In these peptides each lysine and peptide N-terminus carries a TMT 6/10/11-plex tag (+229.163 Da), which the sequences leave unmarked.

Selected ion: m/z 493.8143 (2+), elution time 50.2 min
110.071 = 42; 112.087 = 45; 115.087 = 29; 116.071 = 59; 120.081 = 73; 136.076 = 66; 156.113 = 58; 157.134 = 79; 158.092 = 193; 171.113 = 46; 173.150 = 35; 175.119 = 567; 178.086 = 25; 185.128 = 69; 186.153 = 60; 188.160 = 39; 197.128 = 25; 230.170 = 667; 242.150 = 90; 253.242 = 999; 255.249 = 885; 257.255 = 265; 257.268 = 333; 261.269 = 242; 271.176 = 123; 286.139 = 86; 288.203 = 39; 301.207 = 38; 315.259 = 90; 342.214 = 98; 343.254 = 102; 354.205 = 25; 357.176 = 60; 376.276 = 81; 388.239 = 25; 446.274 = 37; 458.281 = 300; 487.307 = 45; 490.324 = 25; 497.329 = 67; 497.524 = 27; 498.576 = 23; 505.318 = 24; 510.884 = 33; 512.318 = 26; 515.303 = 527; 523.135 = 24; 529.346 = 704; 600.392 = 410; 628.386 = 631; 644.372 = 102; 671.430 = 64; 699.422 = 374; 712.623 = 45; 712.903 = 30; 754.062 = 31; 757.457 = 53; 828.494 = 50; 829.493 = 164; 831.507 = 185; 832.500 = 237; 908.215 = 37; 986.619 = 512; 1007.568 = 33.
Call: IDGLALR [high]
Modifications: only the fixed ones
Chemical formula: C41[13C]4H80N11[15N]O12
Calculated monoisotopic mass: 985.6123 Da
Error: +1.7 ppm
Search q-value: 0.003
Precursor neutral mass: 985.614 Da
Peaks accounted for: y1 = 175.12, y2 = 288.20, y5 = 529.35, y6 = 644.37, b1 = 343.25, b2 = 458.28, b3 = 515.30, b4 = 628.39, b5 = 699.42, y1-NH3 = 158.09, y2-NH3 = 271.18, y3-NH3 = 342.21, y5-NH3 = 512.32, a1 = 315.26, a3 = 487.31, a4 = 600.39, a5 = 671.43, precursor = 986.62, int(GLA) = 242.15, int(DGL) = 286.14, int(DGLA) = 357.18, imm(R-NH3) = 112.09, intact tag = 230.17

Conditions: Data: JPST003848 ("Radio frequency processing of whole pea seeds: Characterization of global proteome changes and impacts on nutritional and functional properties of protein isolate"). Sample source (organism): Lathyrus oleraceus subsp. oleraceus. Experimental condition: material: seed protein isolate. The digesting enzyme was trypsin. Instrument for these spectra: Q Exactive.